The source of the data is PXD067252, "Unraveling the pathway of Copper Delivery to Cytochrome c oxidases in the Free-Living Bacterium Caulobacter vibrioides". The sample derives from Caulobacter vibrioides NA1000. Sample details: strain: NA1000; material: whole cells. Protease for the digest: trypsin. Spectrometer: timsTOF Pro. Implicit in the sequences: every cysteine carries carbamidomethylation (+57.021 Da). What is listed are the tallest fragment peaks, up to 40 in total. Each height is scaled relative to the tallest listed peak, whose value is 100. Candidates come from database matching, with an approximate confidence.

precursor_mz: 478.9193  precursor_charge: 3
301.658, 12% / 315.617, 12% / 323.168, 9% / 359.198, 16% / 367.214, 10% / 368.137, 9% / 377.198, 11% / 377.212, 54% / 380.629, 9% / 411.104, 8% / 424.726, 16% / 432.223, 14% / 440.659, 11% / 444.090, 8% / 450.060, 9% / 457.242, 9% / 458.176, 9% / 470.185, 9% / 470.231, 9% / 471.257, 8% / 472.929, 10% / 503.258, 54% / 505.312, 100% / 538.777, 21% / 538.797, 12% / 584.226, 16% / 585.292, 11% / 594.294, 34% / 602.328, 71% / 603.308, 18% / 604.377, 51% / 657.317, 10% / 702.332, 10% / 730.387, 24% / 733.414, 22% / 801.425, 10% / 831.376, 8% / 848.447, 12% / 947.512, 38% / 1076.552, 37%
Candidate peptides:
  TKEEVDEVKTTR (0.99)
Modified residues: none | Chemical formula: C59H103N17O24 | Matched intensity: 56% | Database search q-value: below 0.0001 | From protein: Pyruvate dehydrogenase E1 component subunit alpha (pdhA, A0A0H3C8U6) | Location: 273-284 | Organism: Caulobacter vibrioides | Observed mass: 1433.736 Da
Marked peaks:
- 505.312: y4
- 377.212: y3
- 604.377: y5
- 947.512: y8
- 1076.552: y9
- 594.294: y10-H2O++
- 733.414: y6
- 538.777: y9++
- 603.308: y10++
- 359.198: b3
- 424.726: y7++
- 848.447: y7
- 702.332: b6
- 367.214: y6++
- 470.231: b4-H2O
- 831.376: b7